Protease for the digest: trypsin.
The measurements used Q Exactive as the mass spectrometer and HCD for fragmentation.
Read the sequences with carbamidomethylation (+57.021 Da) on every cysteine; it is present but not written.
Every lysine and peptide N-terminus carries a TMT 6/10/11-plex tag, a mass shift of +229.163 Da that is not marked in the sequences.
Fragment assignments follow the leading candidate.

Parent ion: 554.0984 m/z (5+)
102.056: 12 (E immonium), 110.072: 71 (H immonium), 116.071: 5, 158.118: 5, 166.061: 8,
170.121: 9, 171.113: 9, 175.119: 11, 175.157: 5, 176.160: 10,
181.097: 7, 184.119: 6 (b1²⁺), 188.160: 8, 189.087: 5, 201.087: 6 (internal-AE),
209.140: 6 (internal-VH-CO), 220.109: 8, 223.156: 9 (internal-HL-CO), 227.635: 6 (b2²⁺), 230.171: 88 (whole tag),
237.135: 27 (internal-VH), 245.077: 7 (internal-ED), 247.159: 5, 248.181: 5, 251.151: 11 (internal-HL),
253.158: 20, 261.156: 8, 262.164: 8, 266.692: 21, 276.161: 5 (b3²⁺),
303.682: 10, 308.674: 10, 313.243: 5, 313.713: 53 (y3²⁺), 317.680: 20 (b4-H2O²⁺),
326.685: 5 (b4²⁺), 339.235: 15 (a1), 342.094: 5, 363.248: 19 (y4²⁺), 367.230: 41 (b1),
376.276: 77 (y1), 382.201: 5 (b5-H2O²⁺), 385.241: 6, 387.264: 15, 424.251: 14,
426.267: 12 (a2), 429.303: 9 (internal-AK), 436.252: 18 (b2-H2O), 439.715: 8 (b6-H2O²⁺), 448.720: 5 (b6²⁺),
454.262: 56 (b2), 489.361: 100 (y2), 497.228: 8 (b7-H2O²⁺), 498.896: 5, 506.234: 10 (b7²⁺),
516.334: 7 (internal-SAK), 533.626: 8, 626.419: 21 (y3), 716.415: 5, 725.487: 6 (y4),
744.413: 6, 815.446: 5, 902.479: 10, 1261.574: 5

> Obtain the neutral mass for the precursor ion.
2765.456 Da, which is the difference m/z − 1.00728 multiplied by 5.

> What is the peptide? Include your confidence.
1. HSPTEDDESAKAEADVHLK (99%)